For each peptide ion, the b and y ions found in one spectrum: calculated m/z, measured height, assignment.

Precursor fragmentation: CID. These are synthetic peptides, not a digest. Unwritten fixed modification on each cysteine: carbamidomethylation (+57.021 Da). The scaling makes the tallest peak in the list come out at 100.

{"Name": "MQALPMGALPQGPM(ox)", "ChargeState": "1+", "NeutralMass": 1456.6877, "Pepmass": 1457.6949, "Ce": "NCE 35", "msms": {"541.280": [1, "b5"],"545.239": [100, "y5"],"658.323": [15, "y6"],"672.321": [1, "b6"],"729.360": [6, "y7"],"786.381": [6, "y8"],"800.379": [7, "b8"],"913.463": [42, "b9"],"1010.516": [3, "b10"],"1014.475": [96, "y10"],"1127.559": [14, "y11"],"1138.575": [26, "b11"],"1195.596": [28, "b12"],"1198.596": [9, "y12"],"1292.649": [7, "b13"]}}

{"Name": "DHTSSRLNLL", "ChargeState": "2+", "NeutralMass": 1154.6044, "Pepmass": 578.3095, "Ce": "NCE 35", "msms": {"253.093": [30, "b2"],"354.141": [9, "b3"],"399.199": [2, "b7++"],"441.173": [11, "b4"],"456.220": [18, "b8++"],"512.762": [72, "b9++"],"520.796": [14, "y9++"],"528.205": [100, "b5"],"684.306": [2, "b6"],"715.446": [18, "y6"],"797.390": [4, "b7"],"802.478": [23, "y7"],"903.526": [33, "y8"],"911.433": [2, "b8"]}}

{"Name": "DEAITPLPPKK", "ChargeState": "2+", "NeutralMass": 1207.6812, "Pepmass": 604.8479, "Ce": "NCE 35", "msms": {"245.077": [31, "b2"],"275.208": [2, "y2"],"316.114": [53, "b3"],"340.229": [2, "y6++"],"372.261": [6, "y3"],"390.753": [6, "y7++"],"429.198": [14, "b4"],"447.295": [2, "y8++"],"469.313": [51, "y4"],"482.813": [30, "y9++"],"530.246": [22, "b5"],"531.795": [5, "b10++"],"547.334": [28, "y10++"],"582.397": [6, "y5"],"627.298": [2, "b6"],"679.450": [72, "y6"],"740.383": [14, "b7"],"780.498": [100, "y7"],"837.435": [2, "b8"],"893.582": [22, "y8"],"964.619": [12, "y9"],"1062.583": [5, "b10"]}}

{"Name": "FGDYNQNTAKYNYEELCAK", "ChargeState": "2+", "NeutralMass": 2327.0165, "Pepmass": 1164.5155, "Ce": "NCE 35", "msms": {"378.181": [15, "y3"],"483.187": [2, "b4"],"491.265": [20, "y4"],"570.259": [2, "b10++"],"597.230": [5, "b5"],"620.307": [18, "y5"],"659.311": [2, "y10++"],"694.829": [1, "y11++"],"708.813": [4, "b12++"],"725.289": [7, "b6"],"749.350": [15, "y6"],"790.344": [2, "b13++"],"802.375": [3, "y13++"],"839.332": [6, "b7"],"854.866": [2, "b14++"],"866.404": [5, "y14++"],"912.413": [20, "y7"],"919.387": [4, "b15++"],"923.425": [18, "y15++"],"940.380": [9, "b8"],"975.929": [13, "b16++"],"1004.957": [100, "y16++"],"1011.417": [12, "b9"],"1026.456": [41, "y8"],"1055.944": [2, "b17++"],"1062.471": [18, "y17++"],"1090.981": [3, "y18++"],"1091.463": [10, "b18++"],"1139.512": [11, "b10"],"1189.519": [65, "y9"],"1302.575": [12, "b11"],"1317.614": [38, "y10"],"1388.651": [32, "y11"],"1416.618": [10, "b12"],"1489.699": [21, "y12"],"1579.681": [6, "b13"],"1603.742": [19, "y13"],"1708.724": [8, "b14"],"1731.801": [4, "y14"],"1837.766": [10, "b15"],"1845.844": [2, "y15"],"1950.850": [8, "b16"]}}

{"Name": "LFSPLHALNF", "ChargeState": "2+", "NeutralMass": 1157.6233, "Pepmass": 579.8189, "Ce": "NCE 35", "msms": {"166.086": [7, "y1"],"261.160": [35, "b2"],"280.129": [25, "y2"],"301.158": [7, "y5++"],"348.192": [18, "b3"],"357.700": [4, "y6++"],"383.716": [3, "b7++"],"393.213": [5, "y3"],"406.227": [2, "y7++"],"445.245": [9, "b4"],"449.743": [20, "y8++"],"464.250": [9, "y4"],"497.279": [100, "b9++"],"523.277": [16, "y9++"],"558.329": [33, "b5"],"601.309": [8, "y5"],"695.388": [8, "b6"],"766.425": [6, "b7"],"811.446": [37, "y7"],"879.509": [43, "b8"],"898.478": [99, "y8"],"993.552": [26, "b9"],"1045.547": [6, "y9"]}}